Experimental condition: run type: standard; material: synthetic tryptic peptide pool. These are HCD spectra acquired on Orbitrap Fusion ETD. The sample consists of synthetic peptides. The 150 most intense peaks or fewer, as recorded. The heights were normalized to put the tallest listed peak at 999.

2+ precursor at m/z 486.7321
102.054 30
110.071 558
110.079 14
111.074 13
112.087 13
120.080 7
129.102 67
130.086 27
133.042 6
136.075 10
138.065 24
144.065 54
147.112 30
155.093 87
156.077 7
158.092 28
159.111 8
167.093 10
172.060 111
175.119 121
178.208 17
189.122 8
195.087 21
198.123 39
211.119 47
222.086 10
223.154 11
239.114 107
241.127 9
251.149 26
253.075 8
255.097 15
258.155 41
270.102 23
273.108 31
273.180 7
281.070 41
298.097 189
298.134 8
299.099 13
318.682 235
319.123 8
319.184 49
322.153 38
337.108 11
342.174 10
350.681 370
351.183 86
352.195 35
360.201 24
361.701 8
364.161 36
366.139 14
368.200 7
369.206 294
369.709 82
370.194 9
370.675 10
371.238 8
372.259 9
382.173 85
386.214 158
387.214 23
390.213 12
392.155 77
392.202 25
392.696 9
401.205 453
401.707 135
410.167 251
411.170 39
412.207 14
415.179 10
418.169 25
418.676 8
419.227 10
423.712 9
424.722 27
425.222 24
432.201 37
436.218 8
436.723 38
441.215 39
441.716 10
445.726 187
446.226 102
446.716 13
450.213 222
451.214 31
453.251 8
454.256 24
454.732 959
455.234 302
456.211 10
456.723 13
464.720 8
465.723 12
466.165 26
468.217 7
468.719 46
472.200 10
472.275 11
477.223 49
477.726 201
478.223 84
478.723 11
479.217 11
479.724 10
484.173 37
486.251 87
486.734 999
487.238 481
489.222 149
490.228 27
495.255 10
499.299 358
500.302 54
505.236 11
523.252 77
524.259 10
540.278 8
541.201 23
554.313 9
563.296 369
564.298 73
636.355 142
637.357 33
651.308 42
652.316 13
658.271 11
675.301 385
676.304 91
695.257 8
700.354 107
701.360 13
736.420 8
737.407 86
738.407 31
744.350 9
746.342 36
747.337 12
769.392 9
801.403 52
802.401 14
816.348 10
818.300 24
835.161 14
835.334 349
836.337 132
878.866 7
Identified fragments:
* 175.119 = y1 +R
* 322.153 = y2 +M[Oxidation]
* 450.213 = y3 +Q
* 563.296 = y4 +L
* 700.354 = y5 +H
* 350.681 = y5^2
* 801.403 = y6 +T
* 401.205 = y6^2
* 172.060 = b1 +[Acetyl]-E
* 273.108 = b2 +T
* 410.167 = b3 +H
* 523.252 = b4 +L
* 651.308 = b5 +Q
* 158.092 = y1-17
* 258.155 = y2-64
* 386.214 = y3-64
* 432.201 = y3-18
* 499.299 = y4-64
* 636.355 = y5-64
* 318.682 = y5-64^2
* 737.407 = y6-64
* 369.206 = y6-64^2
* 392.202 = y6-18^2
* 392.696 = y6-17^2
* 255.097 = b2-18
* 392.155 = b3-18
* 505.236 = b4-18
* 144.065 = a1
* 382.173 = a3
* 495.255 = a4
* 454.732 = parent-64^2
* 477.726 = parent-18^2
* 486.734 = parent^2
* 211.119 = internal TH-28
* 223.154 = internal HL-28
* 239.114 = internal TH
* 251.149 = internal HL
* 352.195 = internal THL
* 102.054 = E immonium
* 110.071 = H immonium
* 112.087 = R-17 immonium
* 111.074 = H immonium isotope
* 319.184 = y5-64^2 isotope
* 351.183 = y5^2 isotope
* 369.709 = y6-64^2 isotope
* 387.214 = y3-64 isotope
* 401.707 = y6^2 isotope
* 411.170 = b3 isotope
* 451.214 = y3 isotope
* 455.234 = parent-64^2 isotope
* 478.223 = parent-18^2 isotope
* 478.723 = parent-18^2 2nd isotope
* 487.238 = parent^2 isotope
* 500.302 = y4-64 isotope
* 524.259 = b4 isotope
* 564.298 = y4 isotope
* 637.357 = y5-64 isotope
* 652.316 = b5 isotope
* 701.360 = y5 isotope
* 738.407 = y6-64 isotope
* 802.401 = y6 isotope
Match: [Acetyl]-ETHLQM[Oxidation]R
Est. probability: 80%
Other possibilities: nothing close